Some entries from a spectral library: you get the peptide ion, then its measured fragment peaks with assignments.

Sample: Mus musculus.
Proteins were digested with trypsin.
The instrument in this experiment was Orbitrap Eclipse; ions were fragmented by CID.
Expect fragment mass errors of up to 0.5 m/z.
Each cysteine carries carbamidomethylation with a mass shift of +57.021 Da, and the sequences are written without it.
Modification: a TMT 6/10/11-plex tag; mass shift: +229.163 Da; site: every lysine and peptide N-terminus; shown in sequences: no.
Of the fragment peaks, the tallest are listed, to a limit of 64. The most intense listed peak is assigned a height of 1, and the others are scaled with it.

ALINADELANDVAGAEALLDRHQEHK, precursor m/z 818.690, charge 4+
301.2 <0.04> "b1"
376.3 <0.03> "y1"
414.4 <0.14> "b2 or b6²⁺"
479.0 <0.09>
513.2 <0.07> "y2"
527.3 <0.12> "b3"
528.5 <0.03> "b3 M+1"
532.6 <0.19> "y6²⁺"
535.3 <0.08>
535.9 <0.07>
570.7 <0.12>
571.6 <0.05>
578.7 <0.05>
590.0 <0.06> "y7²⁺"
602.2 <0.05>
635.3 <0.09> "y15³⁺"
641.4 <0.09> "b4"
642.4 <0.07>
646.9 <0.08>
676.7 <0.05>
685.6 <0.25>
703.2 <0.13>
711.7 <0.16>
712.7 <0.09>
735.1 <0.14> "y18³⁺ or b12²⁺"
736.0 <0.04>
738.7 <0.13> "y10²⁺"
773.1 <0.06>
783.1 <0.04>
792.1 <0.08>
801.3 <0.06>
802.7 <0.10>
803.7 <0.11>
810.4 <0.07>
827.3 <0.05> "b6"
828.4 <0.05>
838.7 <0.13> "y12²⁺"
867.3 <0.64> "y13²⁺"
868.4 <0.11>
877.9 <0.08>
893.8 <0.04>
902.9 <1.00> "y14²⁺"
904.1 <0.08>
920.7 <0.07>
921.4 <0.06>
952.5 <0.30> "y15²⁺"
956.5 <0.29> "b7"
957.7 <0.24>
985.8 <0.05>
991.9 <0.03>
1010.0 <0.23> "y16²⁺"
1011.0 <0.04>
1058.0 <0.04>
1067.0 <0.43> "y17²⁺"
1068.0 <0.09>
1069.5 <0.10> "b8"
1070.5 <0.07> "b8 M+1"
1093.6 <0.04>
1094.5 <0.05>
1102.3 <0.15> "y18²⁺"
1103.2 <0.14>
1140.7 <0.08> "b9"
1142.0 <0.06>
1158.9 <0.04> "y19²⁺"
Assignment confidence: firm

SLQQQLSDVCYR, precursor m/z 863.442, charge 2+
288.3 <0.06>
317.3 <0.11> "b1"
376.3 <0.04>
430.2 <0.13> "b2"
464.2 <0.05>
481.2 <0.08> "y3-NH3"
497.9 <0.07>
558.3 <0.18> "b3"
597.4 <1.00> "y4"
658.4 <0.07> "a4"
686.4 <0.19> "b4"
712.2 <0.05> "y5"
756.4 <0.08>
786.5 <0.04> "a5"
799.3 <0.25> "y6"
809.8 <0.05>
811.2 <0.04>
814.6 <0.33> "b5"
817.8 <0.15>
819.3 <0.11>
820.4 <0.15>
821.0 <0.07>
821.8 <0.05>
827.1 <0.04>
827.7 <0.06>
830.4 <0.17>
831.4 <0.87>
836.7 <0.06>
839.3 <0.07>
841.3 <0.05>
842.1 <0.18>
842.8 <0.06>
845.0 <0.10>
845.6 <0.11>
846.4 <0.16>
847.3 <0.09>
848.4 <0.09>
854.5 <0.41> "p-H2O²⁺"
912.3 <0.16> "y7"
927.5 <0.24> "b6"
1014.5 <0.06> "b7"
1023.2 <0.07>
1040.4 <0.16> "y8"
1041.3 <0.05> "y8 M+1"
1111.5 <0.04> "b8-H2O"
1112.6 <0.05> "b8-NH3"
1129.5 <0.99> "b8"
1130.5 <0.07> "b8 M+1"
1150.6 <0.05> "y9-H2O"
1168.4 <0.13> "y9"
1208.2 <0.05>
1216.9 <0.05>
1228.6 <0.11> "b9"
1279.3 <0.07>
1296.6 <0.17> "y10"
1297.6 <0.05> "y10 M+1"
1388.7 <0.10> "b10"
1409.6 <0.09> "y11"
1496.6 <0.12>
1551.8 <0.05> "b11"
1568.5 <0.12>
1569.5 <0.12>
1570.6 <0.09>
1571.6 <0.14>
Assignment confidence: firm

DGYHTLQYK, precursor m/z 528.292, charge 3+
230.1 <0.01>
325.3 <0.04>
334.2 <0.02>
337.8 <0.02>
345.0 <0.02>
351.8 <0.08> "b4²⁺"
376.2 <0.12> "y1"
377.3 <0.01> "y1 M+1"
379.1 <0.03>
380.1 <0.09>
388.3 <0.02>
393.3 <0.22> "b5-H2O²⁺"
402.2 <0.29> "b2"
422.7 <0.01>
431.5 <0.01>
432.3 <0.02> "y5-H2O²⁺"
435.8 <0.05>
436.8 <0.05>
441.7 <0.01>
444.8 <0.04>
449.8 <0.22> "b6-H2O²⁺"
458.8 <0.16> "b6²⁺"
467.3 <0.05>
496.2 <0.02>
500.8 <0.04> "y6-H2O²⁺"
506.5 <0.03>
507.6 <0.03>
508.7 <0.04>
509.7 <0.02>
512.3 <0.02>
513.1 <0.02>
513.9 <0.16> "b7-H2O²⁺"
516.6 <0.13>
519.3 <0.04>
521.7 <0.03>
522.4 <1.00> "p-H2O³⁺"
539.4 <0.24> "y2"
540.5 <0.03> "y2 M+1"
565.2 <0.04> "b3"
590.5 <0.02>
595.2 <0.01>
604.4 <0.08> "b8²⁺"
649.3 <0.01>
650.3 <0.03> "y3-NH3"
667.4 <0.30> "y3"
668.4 <0.06> "y3 M+1"
669.3 <0.01>
702.2 <0.08> "b4"
703.3 <0.02> "b4 M+1"
713.2 <0.03>
714.9 <0.01>
780.4 <0.07> "y4"
781.3 <0.02> "y4 M+1"
803.3 <0.02>
881.4 <0.02> "y5"
898.3 <0.01>
916.3 <0.01>
Assignment confidence: firm